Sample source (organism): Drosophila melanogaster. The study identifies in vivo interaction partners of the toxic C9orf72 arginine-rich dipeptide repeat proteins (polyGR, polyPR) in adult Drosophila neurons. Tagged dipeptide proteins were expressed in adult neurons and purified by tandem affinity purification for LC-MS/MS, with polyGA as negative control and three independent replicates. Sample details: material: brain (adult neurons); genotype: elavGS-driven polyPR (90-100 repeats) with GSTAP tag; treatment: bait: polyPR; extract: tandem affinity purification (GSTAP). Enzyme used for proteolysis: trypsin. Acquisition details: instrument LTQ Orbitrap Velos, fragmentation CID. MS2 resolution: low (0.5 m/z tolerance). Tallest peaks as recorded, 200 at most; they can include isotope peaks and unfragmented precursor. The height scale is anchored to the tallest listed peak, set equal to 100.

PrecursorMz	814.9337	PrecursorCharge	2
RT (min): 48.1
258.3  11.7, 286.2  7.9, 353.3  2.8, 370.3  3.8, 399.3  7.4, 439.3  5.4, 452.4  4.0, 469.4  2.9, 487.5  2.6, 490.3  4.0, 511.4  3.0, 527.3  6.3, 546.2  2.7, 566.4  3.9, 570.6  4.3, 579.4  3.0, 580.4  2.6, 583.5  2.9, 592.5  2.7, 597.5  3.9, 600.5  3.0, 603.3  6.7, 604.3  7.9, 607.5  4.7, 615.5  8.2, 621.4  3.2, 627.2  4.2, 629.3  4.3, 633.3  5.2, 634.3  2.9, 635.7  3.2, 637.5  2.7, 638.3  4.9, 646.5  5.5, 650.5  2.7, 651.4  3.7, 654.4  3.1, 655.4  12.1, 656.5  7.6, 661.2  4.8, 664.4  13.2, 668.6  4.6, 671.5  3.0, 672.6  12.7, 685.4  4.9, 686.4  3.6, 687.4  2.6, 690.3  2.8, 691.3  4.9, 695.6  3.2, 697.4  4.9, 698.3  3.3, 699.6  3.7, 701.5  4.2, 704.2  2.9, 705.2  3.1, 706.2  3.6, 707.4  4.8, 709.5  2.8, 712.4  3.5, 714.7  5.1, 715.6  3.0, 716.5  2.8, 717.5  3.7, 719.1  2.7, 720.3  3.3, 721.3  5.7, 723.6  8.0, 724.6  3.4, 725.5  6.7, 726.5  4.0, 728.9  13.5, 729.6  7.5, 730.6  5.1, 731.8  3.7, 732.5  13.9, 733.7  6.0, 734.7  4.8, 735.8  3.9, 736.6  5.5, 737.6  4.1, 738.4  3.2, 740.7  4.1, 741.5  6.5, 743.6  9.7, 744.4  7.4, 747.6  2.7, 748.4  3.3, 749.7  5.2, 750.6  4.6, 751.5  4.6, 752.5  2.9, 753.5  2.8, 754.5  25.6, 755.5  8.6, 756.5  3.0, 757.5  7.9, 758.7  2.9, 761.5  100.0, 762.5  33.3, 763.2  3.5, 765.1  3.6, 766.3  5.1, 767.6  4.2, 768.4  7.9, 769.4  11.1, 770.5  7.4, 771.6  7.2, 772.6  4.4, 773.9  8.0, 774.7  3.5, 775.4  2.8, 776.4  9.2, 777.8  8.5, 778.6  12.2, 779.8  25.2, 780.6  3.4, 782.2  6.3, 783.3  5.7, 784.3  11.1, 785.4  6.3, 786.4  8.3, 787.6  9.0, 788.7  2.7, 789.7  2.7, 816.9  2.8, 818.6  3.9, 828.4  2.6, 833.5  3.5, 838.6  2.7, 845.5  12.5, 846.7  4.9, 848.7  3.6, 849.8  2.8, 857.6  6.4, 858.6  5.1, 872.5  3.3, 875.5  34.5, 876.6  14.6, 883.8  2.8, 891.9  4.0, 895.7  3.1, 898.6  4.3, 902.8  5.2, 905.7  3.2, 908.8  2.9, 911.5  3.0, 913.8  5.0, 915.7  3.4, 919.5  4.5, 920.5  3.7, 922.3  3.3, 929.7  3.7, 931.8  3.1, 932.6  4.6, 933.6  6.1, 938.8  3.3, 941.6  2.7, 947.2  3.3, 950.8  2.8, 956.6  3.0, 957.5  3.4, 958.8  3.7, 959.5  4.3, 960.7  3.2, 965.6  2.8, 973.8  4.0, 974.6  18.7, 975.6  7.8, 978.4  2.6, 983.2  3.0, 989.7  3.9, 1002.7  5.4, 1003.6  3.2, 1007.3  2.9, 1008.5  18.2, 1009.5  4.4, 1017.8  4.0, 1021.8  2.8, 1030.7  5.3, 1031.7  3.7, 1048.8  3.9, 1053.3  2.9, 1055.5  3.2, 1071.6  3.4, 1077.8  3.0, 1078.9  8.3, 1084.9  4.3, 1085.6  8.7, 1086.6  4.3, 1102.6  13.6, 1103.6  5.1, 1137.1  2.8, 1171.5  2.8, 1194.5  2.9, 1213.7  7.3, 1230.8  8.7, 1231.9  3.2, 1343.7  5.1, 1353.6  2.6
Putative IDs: {"(cam)-DLLQQVNPPKYEK": "possible, 50%", "D(cam)LLQQVNPPKYEK": "unlikely, 25%"}
The peaks do not settle the modification site.
Measured neutral mass: 1627.853 Da
What each peak is (first sequence):
y6: 761.5
y7: 875.5
y6 13C: 762.5
b6: 754.5
y8: 974.6
y7 13C: 876.6
y9: 1102.6
y12(2+): 728.9
y5: 664.4
y11(2+): 672.6
b5: 655.4
a2 or y2-18: 258.3
y9-17: 1085.6
y10: 1230.8
b6 13C: 755.5
b2: 286.2
y8 13C: 975.6
b3: 399.3
b4: 527.3
y3: 439.3
y9 13C: 1103.6
b5-17: 638.3
y9-17 13C: 1086.6
y10 13C: 1231.9
y8-18: 956.6
b8: 965.6